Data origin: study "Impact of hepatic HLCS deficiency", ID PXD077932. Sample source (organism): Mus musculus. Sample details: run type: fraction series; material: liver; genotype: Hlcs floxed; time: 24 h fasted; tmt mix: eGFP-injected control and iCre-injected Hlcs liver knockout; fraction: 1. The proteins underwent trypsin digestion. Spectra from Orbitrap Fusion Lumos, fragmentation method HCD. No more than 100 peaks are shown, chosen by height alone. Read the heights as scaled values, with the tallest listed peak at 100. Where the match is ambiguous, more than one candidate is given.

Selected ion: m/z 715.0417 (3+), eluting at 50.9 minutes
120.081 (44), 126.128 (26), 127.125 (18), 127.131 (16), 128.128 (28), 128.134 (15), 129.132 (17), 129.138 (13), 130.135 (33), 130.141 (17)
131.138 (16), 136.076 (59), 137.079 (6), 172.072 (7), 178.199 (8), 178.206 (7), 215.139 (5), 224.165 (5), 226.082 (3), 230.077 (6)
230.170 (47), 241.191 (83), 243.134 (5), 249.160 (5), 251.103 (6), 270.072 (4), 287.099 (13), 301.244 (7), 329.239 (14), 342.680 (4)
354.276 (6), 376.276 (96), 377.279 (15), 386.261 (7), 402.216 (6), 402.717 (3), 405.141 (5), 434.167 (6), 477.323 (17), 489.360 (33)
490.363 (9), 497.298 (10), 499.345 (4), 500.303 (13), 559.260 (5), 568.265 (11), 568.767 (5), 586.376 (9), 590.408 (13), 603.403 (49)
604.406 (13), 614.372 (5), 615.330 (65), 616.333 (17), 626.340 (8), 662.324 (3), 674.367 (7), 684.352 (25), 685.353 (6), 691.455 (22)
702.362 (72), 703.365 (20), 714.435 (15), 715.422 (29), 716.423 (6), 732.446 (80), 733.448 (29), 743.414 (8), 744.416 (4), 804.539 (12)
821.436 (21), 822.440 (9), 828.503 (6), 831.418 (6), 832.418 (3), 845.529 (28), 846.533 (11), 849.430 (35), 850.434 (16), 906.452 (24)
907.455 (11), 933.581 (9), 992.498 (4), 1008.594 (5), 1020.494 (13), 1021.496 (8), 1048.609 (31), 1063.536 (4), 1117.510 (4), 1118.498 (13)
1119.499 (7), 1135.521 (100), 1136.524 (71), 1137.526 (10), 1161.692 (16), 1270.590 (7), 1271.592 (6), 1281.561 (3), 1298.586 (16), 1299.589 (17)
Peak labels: 120.081 (imm(F)); 126.128 (reporter ion); 127.125 (reporter ion); 127.131 (reporter ion); 128.128 (reporter ion); 128.134 (reporter ion); 129.132 (reporter ion); 129.138 (reporter ion); 130.135 (reporter ion); 130.141 (reporter ion); 131.138 (reporter ion); 136.076 (imm(Y)); 137.079 (imm(Y) M+1); 172.072 (int(GN)); 215.139 (int(IE-CO)); 230.077 (int(ND)); 230.170 (tag ion); 243.134 (int(IE)); 287.099 (int(GND)); 301.244 (a1); 329.239 (b1); 376.276 (y1); 377.279 (y1 M+1); 386.261 (b2); 434.167 (int(FGND)); 489.360 (y2); 490.363 (y2 M+1); 500.303 (b3); 586.376 (y3-NH3); 603.403 (y3); 604.406 (y3 M+1); 615.330 (b4); 616.333 (b4 M+1); 674.367 (a5); 684.352 (b5-H2O); 685.353 (b5-H2O M+1); 702.362 (b5); 703.365 (b5 M+1); 714.435 (y4-H2O); 732.446 (y4); 733.448 (y4 M+1); 821.436 (a6); 822.440 (a6 M+1); 828.503 (y5-NH3); 831.418 (b6-H2O); 832.418 (b6-H2O M+1); 845.529 (y5); 846.533 (y5 M+1); 849.430 (b6); 850.434 (b6 M+1); 906.452 (b7); 907.455 (b7 M+1); 992.498 (a8); 1008.594 (y6); 1020.494 (b8); 1021.496 (b8 M+1); 1117.510 (b9-H2O); 1118.498 (b9-NH3); 1119.499 (b9-NH3 M+1); 1135.521 (b9); 1136.524 (b9 M+1); 1137.526 (b9 M+2); 1270.590 (a10); 1271.592 (a10 M+1); 1281.561 (b10-NH3); 1298.586 (b10); 1299.589 (b10 M+1)
First choice: [+229.1629]-VGNDSFGNDYIENLK[+229.1629] (confidence 99%)
Modified residues: a TMT 6/10/11-plex tag on the N-terminus and a TMT 6/10/11-plex tag on K15; Chemical formula: C89[13C]8H149N21[15N]2O31; Calculated monoisotopic mass: 2142.0999 Da; Explained intensity: 80%; Bonds covered: 14 of 14; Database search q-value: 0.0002; Observed mass: 2142.103 Da; Order not fixed by the main ion series: none